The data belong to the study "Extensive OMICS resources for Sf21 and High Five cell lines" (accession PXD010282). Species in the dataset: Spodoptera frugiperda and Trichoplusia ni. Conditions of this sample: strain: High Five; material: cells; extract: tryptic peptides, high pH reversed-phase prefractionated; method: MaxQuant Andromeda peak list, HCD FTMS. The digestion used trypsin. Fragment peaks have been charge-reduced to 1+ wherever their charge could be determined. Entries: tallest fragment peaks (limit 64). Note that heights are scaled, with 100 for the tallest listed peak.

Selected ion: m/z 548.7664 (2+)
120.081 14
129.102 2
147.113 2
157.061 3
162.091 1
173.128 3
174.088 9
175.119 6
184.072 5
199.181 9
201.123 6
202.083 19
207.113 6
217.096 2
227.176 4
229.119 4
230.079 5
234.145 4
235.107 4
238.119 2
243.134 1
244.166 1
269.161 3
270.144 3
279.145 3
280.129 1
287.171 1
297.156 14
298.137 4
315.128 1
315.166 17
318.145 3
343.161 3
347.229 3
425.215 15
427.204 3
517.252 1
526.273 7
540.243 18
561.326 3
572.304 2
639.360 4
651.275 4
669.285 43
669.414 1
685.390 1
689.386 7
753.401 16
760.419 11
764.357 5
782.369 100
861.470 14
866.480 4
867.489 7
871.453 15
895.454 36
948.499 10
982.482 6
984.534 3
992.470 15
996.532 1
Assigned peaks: 175.119 (y1 +R), 425.215 (y3 +SY), 540.243 (y4 +D), 669.285 (y5 +E), 782.369 (y6 +L), 895.454 (y7 +I), 982.482 (y8 +S), 202.083 (b2 +NS), 315.166 (b3 +I), 651.275 (y5-H2O), 764.357 (y6-H2O), 184.072 (b2-H2O), 297.156 (b3-H2O), 298.137 (b3-NH3), 174.088 (a2), 287.171 (a3), 173.128 (internal SI-CO), 199.181 (internal IL-CO), 201.123 (internal SI), 227.176 (internal IL), 243.134 (internal LE)
Candidate: NSILEDSYR 99%
Chemical formula: C46H73N13O18 | Intensity explained: 63% | Precursor neutral mass: 1095.518 Da | Residues the ladder does not order: S7-Y8